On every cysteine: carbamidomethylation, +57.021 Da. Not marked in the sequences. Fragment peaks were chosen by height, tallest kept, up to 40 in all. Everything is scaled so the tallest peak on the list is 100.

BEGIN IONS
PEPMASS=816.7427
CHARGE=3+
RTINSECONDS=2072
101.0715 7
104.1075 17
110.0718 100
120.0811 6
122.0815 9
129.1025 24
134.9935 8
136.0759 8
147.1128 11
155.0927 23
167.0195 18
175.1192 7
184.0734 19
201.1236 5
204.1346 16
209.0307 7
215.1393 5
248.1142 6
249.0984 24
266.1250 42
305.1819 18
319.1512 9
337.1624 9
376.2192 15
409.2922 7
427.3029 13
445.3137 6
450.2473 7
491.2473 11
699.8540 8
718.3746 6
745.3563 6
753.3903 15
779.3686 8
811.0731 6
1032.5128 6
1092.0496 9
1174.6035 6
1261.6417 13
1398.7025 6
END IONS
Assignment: HQAIEAEVTAHSNTLQNLDATGK
Est. probability: 99%
Modifications: none
Mass error: +0.9 ppm
Share of listed intensity explained: 70%
Cleavages seen: 14 of 22
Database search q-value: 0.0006
Measured neutral mass: 2447.206 Da
Residues whose order the peaks leave open: H1-Q2, E5-E7, V8-A10, N13-T14, L15-Q16, N17-L18
Interpreted peaks: y1 147.1128, y2 204.1346, y3 305.1819, y4 376.2192, y5 491.2473, y7 718.3746, y11 1174.6035, y12 1261.6417, y13 1398.7025, y13++ 699.8540, y21++ 1092.0496, b2 266.1250, b3 337.1624, b4 450.2473, b7 779.3686, b14++ 745.3563, y1-H2O 129.1025, b2-H2O 248.1142, b2-NH3 249.0984, b3-H2O 319.1512, b10-H2O 1032.5128, p-NH3+++ 811.0731, internal VT 201.1236, internal TL 215.1393, Q immonium 101.0715, H immonium 110.0718

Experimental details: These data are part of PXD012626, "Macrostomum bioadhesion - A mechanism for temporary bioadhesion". Species of origin: Macrostomum lignano. Sample details: strain: DV1. The proteins had been digested by trypsin. Acquired on Q Exactive with HCD.